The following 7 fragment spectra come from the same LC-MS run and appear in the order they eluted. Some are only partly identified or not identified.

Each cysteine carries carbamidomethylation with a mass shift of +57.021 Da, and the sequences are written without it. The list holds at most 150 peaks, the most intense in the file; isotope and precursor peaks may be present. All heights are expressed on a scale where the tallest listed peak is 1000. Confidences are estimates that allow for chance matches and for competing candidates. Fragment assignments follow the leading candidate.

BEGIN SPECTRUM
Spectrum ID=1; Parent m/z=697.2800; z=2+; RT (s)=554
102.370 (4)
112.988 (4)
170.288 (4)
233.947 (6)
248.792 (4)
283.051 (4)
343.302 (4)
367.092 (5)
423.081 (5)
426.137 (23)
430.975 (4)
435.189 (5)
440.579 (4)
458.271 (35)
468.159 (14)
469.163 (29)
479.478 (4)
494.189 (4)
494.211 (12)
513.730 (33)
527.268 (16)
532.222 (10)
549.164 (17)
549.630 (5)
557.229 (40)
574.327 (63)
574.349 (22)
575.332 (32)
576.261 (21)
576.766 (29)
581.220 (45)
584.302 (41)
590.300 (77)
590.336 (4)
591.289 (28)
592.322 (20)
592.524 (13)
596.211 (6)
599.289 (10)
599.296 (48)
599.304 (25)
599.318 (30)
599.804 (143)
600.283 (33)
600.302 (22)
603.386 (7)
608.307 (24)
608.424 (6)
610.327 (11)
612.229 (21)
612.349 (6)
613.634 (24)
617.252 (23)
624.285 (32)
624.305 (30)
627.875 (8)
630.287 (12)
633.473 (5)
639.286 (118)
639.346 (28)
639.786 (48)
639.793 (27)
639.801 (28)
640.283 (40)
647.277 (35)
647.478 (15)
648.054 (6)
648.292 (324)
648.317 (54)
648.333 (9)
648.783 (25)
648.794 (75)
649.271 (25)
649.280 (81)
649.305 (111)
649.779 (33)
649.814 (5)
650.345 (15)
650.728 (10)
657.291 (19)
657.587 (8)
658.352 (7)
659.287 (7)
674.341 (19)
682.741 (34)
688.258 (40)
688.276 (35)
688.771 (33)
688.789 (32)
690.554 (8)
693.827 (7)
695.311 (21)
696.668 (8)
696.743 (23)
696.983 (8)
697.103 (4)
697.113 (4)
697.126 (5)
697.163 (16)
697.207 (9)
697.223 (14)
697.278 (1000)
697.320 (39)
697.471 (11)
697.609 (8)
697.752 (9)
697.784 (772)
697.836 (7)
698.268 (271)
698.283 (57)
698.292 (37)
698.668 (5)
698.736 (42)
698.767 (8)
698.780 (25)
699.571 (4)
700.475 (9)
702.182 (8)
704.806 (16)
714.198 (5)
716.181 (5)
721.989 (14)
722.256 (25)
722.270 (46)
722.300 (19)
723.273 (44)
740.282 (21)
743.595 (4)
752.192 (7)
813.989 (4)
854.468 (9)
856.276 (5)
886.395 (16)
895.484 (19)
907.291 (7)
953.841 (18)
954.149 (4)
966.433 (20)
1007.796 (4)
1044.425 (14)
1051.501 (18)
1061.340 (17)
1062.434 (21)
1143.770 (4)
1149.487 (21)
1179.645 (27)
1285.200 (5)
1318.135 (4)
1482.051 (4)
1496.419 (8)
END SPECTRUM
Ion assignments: 468.16 = b4, 574.33 = y6, 575.33 = y6 iso1, 576.26 = y11-H3PO4^2+, 576.77 = y11-H3PO4^2+ iso1, 596.21 = b5, 648.29 = precursor-H3PO4^2+, 688.28 = precursor-H2O^2+, 697.28 = precursor^2+, 722.26 = b7-H3PO4, 1061.34 = b10, 1062.43 = b11-H3PO4, 1149.49 = b12-H3PO4
Candidates:
1. GSS[Phospho]RQGS[Phospho]PGSVSK | highly likely
2. GS[Phospho]SRQGS[Phospho]PGSVSK | less likely
The fragments leave the site open.
Intensity explained: 30% | From protein: Insulin-like growth factor 2 mRNA-binding protein 3 (IGF2BP3, O00425) | Order taken from the database: G1-R4, G6-S7, P8-S10, V11-K13

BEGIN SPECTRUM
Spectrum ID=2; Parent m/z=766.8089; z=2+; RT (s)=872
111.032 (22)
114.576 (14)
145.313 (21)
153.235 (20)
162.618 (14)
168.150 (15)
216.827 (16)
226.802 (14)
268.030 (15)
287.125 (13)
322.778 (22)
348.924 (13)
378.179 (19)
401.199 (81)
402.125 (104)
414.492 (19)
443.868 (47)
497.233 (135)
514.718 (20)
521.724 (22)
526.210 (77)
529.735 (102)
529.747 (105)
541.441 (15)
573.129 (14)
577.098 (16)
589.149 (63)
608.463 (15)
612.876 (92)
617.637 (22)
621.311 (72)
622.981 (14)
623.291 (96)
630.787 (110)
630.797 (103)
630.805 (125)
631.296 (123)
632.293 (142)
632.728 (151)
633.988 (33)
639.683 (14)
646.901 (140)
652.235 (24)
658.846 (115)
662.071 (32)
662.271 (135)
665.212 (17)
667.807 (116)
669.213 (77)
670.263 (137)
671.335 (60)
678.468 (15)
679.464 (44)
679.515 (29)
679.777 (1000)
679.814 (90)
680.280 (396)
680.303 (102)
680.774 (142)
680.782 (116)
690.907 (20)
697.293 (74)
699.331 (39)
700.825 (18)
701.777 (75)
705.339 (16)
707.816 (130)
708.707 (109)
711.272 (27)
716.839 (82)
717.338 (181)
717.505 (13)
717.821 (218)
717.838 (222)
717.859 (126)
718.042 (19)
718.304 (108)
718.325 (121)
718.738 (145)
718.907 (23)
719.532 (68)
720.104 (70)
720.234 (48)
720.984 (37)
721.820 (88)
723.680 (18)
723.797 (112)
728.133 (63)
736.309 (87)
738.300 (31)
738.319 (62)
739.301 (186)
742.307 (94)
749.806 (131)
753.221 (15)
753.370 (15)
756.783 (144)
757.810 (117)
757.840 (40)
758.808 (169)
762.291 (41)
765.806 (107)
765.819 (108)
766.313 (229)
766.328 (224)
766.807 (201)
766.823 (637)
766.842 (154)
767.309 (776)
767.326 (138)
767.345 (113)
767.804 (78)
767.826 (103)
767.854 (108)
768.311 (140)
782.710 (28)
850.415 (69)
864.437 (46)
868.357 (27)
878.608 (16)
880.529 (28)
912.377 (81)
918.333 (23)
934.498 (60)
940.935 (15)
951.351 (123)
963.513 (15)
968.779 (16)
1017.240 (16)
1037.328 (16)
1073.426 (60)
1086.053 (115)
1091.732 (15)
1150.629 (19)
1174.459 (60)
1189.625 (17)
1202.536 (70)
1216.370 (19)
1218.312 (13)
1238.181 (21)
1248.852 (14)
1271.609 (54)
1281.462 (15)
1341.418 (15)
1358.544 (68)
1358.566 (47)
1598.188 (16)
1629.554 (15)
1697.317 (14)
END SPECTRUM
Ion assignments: 630.79 = y13-H3PO4^2+, 679.78 = y13^2+, 680.28 = y13^2+ iso1, 680.78 = y13^2+ iso2, 699.33 = b8-H3PO4, 717.82 = precursor-H3PO4^2+, 718.30 = y7-H2O, 736.31 = y7, 766.81 = precursor^2+, 1174.46 = y11, 1281.46 = b13-H2O, 1358.54 = y13
Candidates:
1. SSPSTGS[Phospho]LDSGNESK | about even
2. SSPSTGSLDSGNES[Phospho]K | about even
3. SSPSTGSLDS[Phospho]GNESK | less likely
The fragments leave the site open.
From protein: Arf-GAP with coiled-coil, ANK repeat and PH domain-containing protein 2 (ACAP2, Q15057)

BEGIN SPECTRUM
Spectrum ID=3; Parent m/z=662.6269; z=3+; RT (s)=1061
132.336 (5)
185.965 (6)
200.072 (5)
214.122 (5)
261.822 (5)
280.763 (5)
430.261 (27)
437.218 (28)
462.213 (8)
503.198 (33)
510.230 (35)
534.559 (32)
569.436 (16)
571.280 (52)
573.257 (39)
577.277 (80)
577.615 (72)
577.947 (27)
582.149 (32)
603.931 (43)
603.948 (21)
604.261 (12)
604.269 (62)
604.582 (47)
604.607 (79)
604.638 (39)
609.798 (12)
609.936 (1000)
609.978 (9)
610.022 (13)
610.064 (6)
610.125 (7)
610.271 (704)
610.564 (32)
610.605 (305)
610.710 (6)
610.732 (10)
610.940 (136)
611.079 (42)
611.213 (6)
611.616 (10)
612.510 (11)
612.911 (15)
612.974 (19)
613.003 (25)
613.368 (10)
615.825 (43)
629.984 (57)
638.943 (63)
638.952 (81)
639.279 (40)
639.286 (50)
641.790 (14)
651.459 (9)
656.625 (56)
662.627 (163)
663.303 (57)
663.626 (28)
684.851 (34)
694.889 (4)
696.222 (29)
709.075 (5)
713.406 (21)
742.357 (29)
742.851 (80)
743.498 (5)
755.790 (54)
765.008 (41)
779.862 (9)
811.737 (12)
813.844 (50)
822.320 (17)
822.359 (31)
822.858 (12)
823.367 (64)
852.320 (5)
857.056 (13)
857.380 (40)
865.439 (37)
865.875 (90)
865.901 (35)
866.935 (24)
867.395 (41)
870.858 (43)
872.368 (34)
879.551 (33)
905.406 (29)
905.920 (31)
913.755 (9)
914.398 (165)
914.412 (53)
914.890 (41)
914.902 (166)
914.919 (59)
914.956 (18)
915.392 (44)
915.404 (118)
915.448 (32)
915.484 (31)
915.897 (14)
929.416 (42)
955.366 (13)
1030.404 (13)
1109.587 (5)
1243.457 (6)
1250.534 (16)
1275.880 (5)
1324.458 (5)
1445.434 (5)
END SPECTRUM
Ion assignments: 430.26 = y4, 503.20 = b5, 609.94 = y17^3+, 638.95 = y18^3+, 639.29 = y18^3+ iso1, 656.63 = precursor-H2O^3+, 662.63 = precursor^3+, 742.36 = y14^2+, 813.84 = y15-NH3^2+, 822.36 = y15^2+, 822.86 = y15^2+ iso1, 865.88 = y16^2+, 905.41 = y17-H2O^2+, 914.40 = y17^2+, 914.90 = y17^2+ iso1
Candidates:
1. ASPSCSS[Phospho]PTRDSSGVPVSK | less likely
2. ASPSCSSPTRDSS[Phospho]GVPVSK | less likely
3. ASPSCSSPTRDS[Phospho]SGVPVSK | less likely
4. ASPSCSSPTRDSSGVPVS[Phospho]K | less likely
The fragments leave the site open.

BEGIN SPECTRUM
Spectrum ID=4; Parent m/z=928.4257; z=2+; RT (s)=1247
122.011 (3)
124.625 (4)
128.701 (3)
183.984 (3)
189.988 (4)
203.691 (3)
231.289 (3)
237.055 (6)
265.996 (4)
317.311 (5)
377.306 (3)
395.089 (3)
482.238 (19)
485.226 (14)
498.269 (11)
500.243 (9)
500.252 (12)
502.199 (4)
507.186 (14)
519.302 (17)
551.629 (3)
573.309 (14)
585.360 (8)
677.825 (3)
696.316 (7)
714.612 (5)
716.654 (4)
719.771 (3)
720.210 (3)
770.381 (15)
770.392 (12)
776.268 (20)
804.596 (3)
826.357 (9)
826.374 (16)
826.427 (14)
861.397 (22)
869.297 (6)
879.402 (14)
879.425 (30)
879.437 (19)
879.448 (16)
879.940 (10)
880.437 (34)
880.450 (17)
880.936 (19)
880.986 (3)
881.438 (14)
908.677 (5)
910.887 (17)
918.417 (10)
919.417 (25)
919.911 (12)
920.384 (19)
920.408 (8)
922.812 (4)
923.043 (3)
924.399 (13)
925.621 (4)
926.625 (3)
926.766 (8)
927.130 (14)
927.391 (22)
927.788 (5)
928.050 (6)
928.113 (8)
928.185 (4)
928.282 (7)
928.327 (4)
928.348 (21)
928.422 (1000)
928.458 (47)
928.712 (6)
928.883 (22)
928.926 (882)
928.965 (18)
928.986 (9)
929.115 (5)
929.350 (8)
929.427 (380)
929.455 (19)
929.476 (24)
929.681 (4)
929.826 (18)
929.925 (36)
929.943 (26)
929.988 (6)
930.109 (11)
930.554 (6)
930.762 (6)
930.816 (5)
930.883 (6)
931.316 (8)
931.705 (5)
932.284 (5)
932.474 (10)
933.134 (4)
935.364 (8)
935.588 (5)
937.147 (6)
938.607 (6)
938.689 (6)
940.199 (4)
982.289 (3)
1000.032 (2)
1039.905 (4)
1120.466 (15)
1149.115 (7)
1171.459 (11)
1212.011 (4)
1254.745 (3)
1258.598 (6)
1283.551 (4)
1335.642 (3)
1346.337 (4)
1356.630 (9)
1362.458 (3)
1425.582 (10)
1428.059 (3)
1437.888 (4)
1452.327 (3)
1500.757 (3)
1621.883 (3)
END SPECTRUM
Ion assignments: 482.24 = b4-H2O, 500.24 = b4, 502.20 = b8-H2O^2+, 573.31 = y5, 826.37 = b7-H3PO4, 879.44 = precursor-H3PO4^2+, 879.94 = precursor-H3PO4^2+ iso1, 880.45 = precursor-H3PO4^2+ iso2, 919.42 = precursor-H2O^2+, 919.91 = precursor-H2O^2+ iso1, 920.41 = precursor-H2O^2+ iso2, 928.42 = precursor^2+, 932.47 = y8, 1120.47 = b9, 1258.60 = y11-H3PO4, 1283.55 = b10, 1425.58 = b12
Candidates:
1. RLDDQES[Phospho]PVYAAQQR | highly likely
Intensity explained: 35% | From protein: Paired amphipathic helix protein Sin3a (SIN3A, Q96ST3) | Order taken from the database: R1-D4, Q5-S7, P8-V9, Q13-R15

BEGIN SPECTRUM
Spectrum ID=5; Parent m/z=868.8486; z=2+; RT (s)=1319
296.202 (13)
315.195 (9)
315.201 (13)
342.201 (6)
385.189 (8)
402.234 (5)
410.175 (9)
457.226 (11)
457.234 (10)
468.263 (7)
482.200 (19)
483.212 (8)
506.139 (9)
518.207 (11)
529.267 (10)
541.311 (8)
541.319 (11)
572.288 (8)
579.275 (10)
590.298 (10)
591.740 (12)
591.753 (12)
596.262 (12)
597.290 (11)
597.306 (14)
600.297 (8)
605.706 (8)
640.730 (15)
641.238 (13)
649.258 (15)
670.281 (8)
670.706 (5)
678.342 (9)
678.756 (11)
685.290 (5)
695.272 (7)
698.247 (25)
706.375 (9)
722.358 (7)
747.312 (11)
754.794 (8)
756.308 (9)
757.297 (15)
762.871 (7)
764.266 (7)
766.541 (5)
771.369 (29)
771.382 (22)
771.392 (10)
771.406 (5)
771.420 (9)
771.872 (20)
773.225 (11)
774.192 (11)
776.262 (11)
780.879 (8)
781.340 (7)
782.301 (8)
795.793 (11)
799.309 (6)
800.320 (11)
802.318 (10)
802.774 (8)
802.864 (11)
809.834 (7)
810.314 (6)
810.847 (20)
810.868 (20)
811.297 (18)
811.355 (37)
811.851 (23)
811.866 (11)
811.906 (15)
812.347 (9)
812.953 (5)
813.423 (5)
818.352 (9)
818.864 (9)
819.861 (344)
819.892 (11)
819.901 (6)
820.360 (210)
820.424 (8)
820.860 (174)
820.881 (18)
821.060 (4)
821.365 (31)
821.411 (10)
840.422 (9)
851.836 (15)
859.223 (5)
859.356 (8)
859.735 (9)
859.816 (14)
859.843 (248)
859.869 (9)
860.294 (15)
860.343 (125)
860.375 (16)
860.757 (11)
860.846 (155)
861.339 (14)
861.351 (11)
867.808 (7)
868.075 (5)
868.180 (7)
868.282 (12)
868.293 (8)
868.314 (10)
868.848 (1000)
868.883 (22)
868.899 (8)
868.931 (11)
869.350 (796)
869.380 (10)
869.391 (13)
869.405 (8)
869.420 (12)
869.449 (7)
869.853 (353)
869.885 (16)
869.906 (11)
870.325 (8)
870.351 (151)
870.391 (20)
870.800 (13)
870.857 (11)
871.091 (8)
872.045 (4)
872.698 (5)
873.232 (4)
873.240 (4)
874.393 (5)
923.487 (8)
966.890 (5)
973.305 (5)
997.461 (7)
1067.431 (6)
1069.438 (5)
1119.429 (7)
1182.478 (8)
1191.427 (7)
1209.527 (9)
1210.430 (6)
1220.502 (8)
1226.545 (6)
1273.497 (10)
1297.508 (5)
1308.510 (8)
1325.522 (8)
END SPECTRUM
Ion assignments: 597.29 = b6-H3PO4, 695.27 = b6, 781.34 = y5, 782.30 = b7, 819.86 = precursor-H3PO4^2+, 820.36 = precursor-H3PO4^2+ iso1, 820.86 = precursor-H3PO4^2+ iso2, 821.37 = precursor-H3PO4^2+ iso3, 859.84 = precursor-H2O^2+, 860.34 = precursor-H2O^2+ iso1, 860.85 = precursor-H2O^2+ iso2, 861.35 = precursor-H2O^2+ iso3, 868.85 = precursor^2+, 1069.44 = b10
Candidates:
1. TET[Phospho]PSVSSSLYS[Phospho]YR | less likely
2. TETPS[Phospho]VSSSLYS[Phospho]YR | less likely
3. TET[Phospho]PSVSS[Phospho]SLYSYR | less likely
4. T[Phospho]ETPSVSSSLYS[Phospho]YR | less likely
The fragments leave the site open.

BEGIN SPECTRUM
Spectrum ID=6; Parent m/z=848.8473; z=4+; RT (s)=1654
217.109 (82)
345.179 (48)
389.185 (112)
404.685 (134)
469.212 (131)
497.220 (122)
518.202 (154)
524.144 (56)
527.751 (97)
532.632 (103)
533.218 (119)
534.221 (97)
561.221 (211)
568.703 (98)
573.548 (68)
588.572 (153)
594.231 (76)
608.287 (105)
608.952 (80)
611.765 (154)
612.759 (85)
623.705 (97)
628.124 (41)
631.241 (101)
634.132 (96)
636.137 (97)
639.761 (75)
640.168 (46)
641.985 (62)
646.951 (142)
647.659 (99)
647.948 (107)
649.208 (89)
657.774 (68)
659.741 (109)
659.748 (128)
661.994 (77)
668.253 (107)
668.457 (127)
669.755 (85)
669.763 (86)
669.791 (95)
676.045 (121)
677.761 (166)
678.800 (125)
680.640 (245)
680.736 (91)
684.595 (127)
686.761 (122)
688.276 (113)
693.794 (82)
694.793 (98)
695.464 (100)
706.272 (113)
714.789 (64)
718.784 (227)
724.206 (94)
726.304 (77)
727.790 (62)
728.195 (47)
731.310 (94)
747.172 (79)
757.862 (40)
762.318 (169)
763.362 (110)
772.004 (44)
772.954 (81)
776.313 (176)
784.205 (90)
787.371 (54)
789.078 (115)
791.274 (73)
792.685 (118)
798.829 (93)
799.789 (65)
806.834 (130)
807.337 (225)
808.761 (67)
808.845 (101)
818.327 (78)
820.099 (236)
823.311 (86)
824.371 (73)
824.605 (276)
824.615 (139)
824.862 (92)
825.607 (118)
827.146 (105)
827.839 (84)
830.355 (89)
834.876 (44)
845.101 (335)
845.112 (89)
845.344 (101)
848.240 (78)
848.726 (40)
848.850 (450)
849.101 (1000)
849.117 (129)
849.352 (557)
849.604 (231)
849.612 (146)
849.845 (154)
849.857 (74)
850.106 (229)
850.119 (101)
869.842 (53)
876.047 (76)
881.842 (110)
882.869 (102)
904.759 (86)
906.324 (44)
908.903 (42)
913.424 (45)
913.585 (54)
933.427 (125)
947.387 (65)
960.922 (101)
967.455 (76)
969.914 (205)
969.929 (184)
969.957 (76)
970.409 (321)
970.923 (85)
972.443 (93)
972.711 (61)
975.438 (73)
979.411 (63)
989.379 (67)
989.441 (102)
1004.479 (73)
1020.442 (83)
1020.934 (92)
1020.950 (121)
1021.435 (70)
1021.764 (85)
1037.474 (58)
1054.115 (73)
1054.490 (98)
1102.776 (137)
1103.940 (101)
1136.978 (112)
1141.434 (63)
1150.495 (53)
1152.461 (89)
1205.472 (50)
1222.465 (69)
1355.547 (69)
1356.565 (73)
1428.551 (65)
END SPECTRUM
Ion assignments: 404.69 = b8-H3PO4^2+, 527.75 = y10-H3PO4^2+, 533.22 = y9^2+, 561.22 = b10^2+, 646.95 = y17^3+, 668.25 = b12-H2O^2+, 678.80 = b13-H3PO4^2+, 680.64 = y18^3+, 693.79 = y12^2+, 718.78 = b13-H2O^2+, 727.79 = b13^2+, 757.86 = y14-H3PO4^2+, 776.31 = b14^2+, 806.83 = y14^2+, 807.34 = y14^2+ iso1, 818.33 = b15-NH3^2+, 824.37 = precursor-H3PO4^4+, 824.62 = precursor-H3PO4^4+ iso1, 824.86 = precursor-H3PO4^4+ iso2, 848.85 = precursor^4+, 849.10 = precursor^4+ iso1, 849.35 = precursor^4+ iso2, 849.60 = precursor^4+ iso3, 881.84 = b16-H2O^2+, 906.32 = b8, 960.92 = y17-H2O^2+, 967.46 = y9-H3PO4, 969.91 = y17^2+, 970.41 = y17^2+ iso1, 1020.44 = y18^2+, 1020.95 = y18^2+ iso1, 1054.49 = y10-H3PO4, 1152.46 = y10, 1205.47 = b11-NH3, 1222.47 = b11, 1356.57 = b13-H3PO4
Candidates:
1. T[Phospho]NSDSALHQSTMTPTQPESFSS[Phospho]GSQDVHQK | less likely
2. T[Phospho]NSDSALHQSTMTPTQPESFSSGS[Phospho]QDVHQK | less likely
3. TNS[Phospho]DSALHQSTMTPTQPESFSS[Phospho]GSQDVHQK | less likely
4. TNS[Phospho]DSALHQSTMTPTQPESFSSGS[Phospho]QDVHQK | less likely
The fragments leave the site open.

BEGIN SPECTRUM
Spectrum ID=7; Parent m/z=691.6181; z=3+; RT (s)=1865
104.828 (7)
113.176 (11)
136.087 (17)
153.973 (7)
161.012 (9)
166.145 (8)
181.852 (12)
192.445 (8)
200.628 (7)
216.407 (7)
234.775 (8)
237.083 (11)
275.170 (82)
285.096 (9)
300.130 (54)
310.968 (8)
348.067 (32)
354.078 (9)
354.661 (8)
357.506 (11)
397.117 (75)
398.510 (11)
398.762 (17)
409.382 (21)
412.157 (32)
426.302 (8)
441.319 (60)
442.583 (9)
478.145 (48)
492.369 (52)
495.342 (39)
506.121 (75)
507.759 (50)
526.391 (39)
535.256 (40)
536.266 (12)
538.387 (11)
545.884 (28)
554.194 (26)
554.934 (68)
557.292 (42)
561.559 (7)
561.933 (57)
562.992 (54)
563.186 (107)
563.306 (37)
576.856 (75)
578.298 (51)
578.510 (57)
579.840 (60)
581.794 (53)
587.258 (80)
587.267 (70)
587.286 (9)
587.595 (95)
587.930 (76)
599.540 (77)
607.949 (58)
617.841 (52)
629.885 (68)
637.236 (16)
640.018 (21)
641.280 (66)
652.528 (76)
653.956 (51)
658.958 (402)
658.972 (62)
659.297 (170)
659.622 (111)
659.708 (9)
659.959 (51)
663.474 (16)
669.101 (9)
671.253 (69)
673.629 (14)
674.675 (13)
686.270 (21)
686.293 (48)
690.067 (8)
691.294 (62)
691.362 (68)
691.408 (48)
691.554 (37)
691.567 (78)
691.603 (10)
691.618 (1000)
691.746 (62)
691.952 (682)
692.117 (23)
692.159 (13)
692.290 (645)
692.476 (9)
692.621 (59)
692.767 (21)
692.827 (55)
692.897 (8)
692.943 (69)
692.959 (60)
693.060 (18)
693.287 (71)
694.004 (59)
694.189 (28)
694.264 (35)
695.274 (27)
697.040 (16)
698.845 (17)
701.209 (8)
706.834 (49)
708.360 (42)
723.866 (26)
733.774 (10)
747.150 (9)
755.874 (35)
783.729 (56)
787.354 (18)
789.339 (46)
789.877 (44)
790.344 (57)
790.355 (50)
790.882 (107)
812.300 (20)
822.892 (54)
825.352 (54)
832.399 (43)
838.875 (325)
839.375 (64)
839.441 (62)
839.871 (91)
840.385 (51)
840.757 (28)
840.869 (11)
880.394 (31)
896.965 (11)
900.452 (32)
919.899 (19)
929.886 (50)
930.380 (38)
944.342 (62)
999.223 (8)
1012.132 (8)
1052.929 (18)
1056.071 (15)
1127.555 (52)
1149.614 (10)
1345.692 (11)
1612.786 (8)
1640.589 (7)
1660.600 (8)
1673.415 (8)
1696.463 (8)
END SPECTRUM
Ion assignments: 275.17 = y2, 397.12 = b3, 535.26 = y4, 563.19 = b5-H3PO4, 658.96 = precursor-H3PO4^3+, 659.30 = precursor-H3PO4^3+ iso1, 691.62 = precursor^3+, 691.95 = precursor^3+ iso1, 692.29 = precursor^3+ iso2, 692.62 = precursor^3+ iso3, 706.83 = y12^2+, 787.35 = y6, 789.88 = y14-H3PO4^2+, 790.34 = y13^2+, 838.88 = y14^2+, 839.38 = y14^2+ iso1, 839.87 = y14^2+ iso2, 880.39 = y15-H3PO4^2+, 1127.56 = y9
Candidates:
1. SQT[Phospho]PS[Phospho]PSTLNIDHMEQK | about even
2. S[Phospho]QTPS[Phospho]PSTLNIDHMEQK | less likely
The fragments leave the site open.
From protein: Ral GTPase-activating protein subunit alpha-1 (RALGAPA1, Q6GYQ0)

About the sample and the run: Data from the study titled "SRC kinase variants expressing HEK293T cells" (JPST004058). The sample was taken from Homo sapiens. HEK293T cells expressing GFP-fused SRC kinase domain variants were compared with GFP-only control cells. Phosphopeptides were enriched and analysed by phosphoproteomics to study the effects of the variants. Peptides were produced with trypsin as the protease.